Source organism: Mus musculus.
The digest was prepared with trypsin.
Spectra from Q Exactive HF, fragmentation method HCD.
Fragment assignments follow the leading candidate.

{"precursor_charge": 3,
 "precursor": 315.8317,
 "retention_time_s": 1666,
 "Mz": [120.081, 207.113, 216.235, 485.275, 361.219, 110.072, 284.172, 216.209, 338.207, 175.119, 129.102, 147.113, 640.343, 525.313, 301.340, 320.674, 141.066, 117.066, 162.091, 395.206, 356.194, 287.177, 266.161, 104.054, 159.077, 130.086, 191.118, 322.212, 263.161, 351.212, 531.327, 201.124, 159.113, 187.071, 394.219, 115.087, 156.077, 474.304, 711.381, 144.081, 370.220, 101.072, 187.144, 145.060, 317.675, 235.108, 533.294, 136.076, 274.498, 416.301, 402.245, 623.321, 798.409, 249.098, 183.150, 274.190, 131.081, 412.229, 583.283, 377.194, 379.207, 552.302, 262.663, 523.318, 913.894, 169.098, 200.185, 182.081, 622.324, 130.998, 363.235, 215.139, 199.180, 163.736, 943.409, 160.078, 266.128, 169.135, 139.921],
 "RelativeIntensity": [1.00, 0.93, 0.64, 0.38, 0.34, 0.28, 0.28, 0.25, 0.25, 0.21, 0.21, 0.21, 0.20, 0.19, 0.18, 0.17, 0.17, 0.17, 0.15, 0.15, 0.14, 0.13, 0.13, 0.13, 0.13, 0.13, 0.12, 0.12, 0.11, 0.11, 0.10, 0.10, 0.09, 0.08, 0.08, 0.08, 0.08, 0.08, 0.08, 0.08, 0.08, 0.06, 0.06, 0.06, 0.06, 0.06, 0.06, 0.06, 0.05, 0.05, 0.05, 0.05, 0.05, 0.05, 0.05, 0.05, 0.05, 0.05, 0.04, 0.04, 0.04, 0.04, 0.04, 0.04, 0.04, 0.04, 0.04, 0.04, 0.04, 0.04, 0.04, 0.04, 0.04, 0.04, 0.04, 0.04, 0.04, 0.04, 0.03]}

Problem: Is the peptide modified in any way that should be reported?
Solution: No, none to report.

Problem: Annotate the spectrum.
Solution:
101.07	immonium Q
110.07	immonium H
120.08	immonium F
129.10	y1-H2O
130.09	y1-NH3
147.11	y1
207.11	a2
235.11	b2
263.16	y4^2+
266.16	y2-H2O
284.17	y2
320.67	y5^2+
356.19	y6^2+
379.21	internal-LQH
394.22	y3-H2O
395.21	y3-NH3
412.23	y3
525.31	y4
623.32	y5-NH3
640.34	y5
711.38	y6

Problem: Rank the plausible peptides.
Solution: SFADLQHK
Est. probability: 99%

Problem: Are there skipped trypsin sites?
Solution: None present.

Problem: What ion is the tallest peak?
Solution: The ion immonium F gives the peak at m/z 120.081; it corresponds to the immonium ion of phenylalanine.

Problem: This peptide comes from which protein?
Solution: Traf2 and NCK-interacting protein kinase (Tnik, P83510), residues 1147 to 1154.